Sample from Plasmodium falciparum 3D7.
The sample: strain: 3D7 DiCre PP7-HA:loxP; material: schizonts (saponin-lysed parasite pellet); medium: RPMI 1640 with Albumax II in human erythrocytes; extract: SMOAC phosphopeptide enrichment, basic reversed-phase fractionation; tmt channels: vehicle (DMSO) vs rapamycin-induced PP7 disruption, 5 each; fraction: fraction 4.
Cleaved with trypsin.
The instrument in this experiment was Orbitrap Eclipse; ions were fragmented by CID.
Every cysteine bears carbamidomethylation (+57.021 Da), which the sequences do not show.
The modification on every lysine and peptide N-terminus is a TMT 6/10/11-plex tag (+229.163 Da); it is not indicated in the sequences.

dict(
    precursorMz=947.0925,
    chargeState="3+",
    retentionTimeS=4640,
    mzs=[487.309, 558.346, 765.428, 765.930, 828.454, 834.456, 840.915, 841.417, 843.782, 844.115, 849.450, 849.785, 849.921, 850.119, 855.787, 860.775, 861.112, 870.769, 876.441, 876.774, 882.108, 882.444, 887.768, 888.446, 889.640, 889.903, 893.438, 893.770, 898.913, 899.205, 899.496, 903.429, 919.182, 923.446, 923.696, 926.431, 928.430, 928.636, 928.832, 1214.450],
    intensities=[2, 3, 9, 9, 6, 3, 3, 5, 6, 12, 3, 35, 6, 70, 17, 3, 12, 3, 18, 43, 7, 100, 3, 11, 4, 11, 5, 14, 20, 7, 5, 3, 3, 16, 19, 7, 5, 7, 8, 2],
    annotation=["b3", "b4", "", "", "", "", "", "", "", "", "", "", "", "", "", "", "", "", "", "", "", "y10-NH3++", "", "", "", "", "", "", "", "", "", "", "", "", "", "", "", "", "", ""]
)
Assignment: GSIAS[Phospho]S[Phospho]S[Phospho]HDKENEYIM[Oxidation]K
ID confidence: 0.15
Competing matches: GSIAS[Phospho]S[Phospho]SHDKENEY[Phospho]IM[Oxidation]K (0.05); GSIAS[Phospho]SS[Phospho]HDKENEY[Phospho]IM[Oxidation]K (0.05)
Same sequence; the site is what is uncertain.
Observed mass: 2838.256 Da